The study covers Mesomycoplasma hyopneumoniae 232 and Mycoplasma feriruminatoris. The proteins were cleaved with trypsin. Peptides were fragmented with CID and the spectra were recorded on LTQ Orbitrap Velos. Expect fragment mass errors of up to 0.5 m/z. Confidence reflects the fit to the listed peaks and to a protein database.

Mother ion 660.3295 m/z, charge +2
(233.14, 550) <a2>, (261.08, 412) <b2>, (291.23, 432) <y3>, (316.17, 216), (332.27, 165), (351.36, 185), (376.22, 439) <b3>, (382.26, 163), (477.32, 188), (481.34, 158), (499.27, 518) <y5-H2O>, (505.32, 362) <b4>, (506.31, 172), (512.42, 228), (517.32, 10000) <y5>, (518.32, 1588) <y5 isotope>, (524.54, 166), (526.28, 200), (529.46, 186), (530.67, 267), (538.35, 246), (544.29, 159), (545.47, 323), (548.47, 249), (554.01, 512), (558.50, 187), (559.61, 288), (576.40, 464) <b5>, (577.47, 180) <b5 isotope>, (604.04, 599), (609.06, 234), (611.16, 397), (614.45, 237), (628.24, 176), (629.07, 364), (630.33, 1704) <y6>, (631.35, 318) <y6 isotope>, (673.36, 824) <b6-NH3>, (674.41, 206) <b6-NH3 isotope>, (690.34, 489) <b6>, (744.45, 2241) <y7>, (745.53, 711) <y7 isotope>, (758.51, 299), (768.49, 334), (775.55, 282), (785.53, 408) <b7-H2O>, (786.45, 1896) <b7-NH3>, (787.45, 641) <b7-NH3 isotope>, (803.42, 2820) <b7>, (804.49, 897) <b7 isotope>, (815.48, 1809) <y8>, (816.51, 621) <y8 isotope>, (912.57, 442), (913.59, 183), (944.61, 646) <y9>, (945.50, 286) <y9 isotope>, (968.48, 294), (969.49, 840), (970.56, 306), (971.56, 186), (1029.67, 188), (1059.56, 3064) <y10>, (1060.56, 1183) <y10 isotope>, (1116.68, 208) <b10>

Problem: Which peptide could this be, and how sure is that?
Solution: LFDEANIPESGK
Confidence: 99%
Lower-ranked matches: n/a

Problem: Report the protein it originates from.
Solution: DNA-directed RNA polymerase subunit beta (rpoB, Q5ZZS1, Mesomycoplasma hyopneumoniae), residues 1020 to 1031.

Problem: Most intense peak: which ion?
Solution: Identity of m/z 517.32: y5 - the last 5 residues (PESGK), charge 1+.

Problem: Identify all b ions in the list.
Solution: b2, b3, b4, b5, b6, b7 and b10.